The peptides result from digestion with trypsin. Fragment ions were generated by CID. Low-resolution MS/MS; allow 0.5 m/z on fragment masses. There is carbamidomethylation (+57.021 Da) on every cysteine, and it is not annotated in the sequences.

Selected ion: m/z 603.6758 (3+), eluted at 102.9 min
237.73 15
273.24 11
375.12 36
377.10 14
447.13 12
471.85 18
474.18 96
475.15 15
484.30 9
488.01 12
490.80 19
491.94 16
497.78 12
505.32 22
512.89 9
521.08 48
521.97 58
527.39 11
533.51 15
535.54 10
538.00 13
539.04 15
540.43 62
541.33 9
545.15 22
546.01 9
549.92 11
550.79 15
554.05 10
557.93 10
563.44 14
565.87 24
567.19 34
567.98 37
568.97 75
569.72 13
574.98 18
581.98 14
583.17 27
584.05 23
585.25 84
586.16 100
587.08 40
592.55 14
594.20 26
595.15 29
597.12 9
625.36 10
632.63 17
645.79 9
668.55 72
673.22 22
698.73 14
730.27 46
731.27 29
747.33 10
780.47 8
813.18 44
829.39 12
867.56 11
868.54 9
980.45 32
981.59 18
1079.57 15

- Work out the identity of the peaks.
  377.10,y3
474.18,y4
237.73,y4(2+)
545.15,y5
273.24,y5(2+)
673.22,y6
730.27,y7
829.39,y8
471.85,y9(2+)
698.73,y13(2+)
813.18,y15(2+)
625.36,b6
867.56,b8
980.45,b9
490.80,b9(2+)
1079.57,b10
540.43,b10(2+)
568.97,b11(2+)
668.55,b13(2+)
475.15,y4 13C
546.01,y5 13C
981.59,b9 13C

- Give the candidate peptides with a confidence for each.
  {"ALLDVLEILVGQAPSDR": "almost certain, 99%"}